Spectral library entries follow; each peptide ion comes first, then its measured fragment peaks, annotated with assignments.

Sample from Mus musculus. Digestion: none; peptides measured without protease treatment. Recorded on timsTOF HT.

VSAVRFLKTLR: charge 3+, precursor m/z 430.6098
BEGIN PEAKS
201.131,"20"
213.581,"30"
219.015,"22"
239.153,"30"
261.172,"18"
288.201,"21" = y2
321.212,"36"
329.215,"22"
343.234,"26" = internal-LKT
372.229,"21" = y3-NH3
384.240,"21"
389.262,"22"
414.250,"37"
475.807,"26"
486.762,"24"
498.342,"44"
499.338,"31" = y4-H2O
508.329,"30" = y8-NH3++
516.833,"31" = y8++
517.347,"68" = y4
518.331,"31"
526.285,"24"
535.332,"23"
543.848,"53" = y9-NH3++
552.357,"235" = y9++
552.370,"33"
552.849,"20"
561.338,"18"
562.327,"37"
566.848,"33"
570.343,"21"
573.859,"43"
575.362,"17"
581.872,"31"
583.321,"21"
583.331,"17"
586.865,"18" = y10-H2O++
586.874,"55"
587.053,"17"
587.359,"26" = y10-NH3++
587.366,"18"
587.379,"72"
587.854,"41"
588.404,"17"
595.873,"999" = y10++
595.958,"18"
596.890,"18"
600.861,"48"
604.388,"16"
646.388,"18"
690.356,"16"
717.445,"21"
725.429,"21"
732.454,"35"
777.496,"44" = y6
787.494,"21"
802.479,"17"
880.528,"16"
903.447,"16"
916.574,"16" = y7-NH3
916.583,"16"
933.594,"16" = y7
1015.438,"19"
1035.641,"18"
END PEAKS
Chance of being right: 99%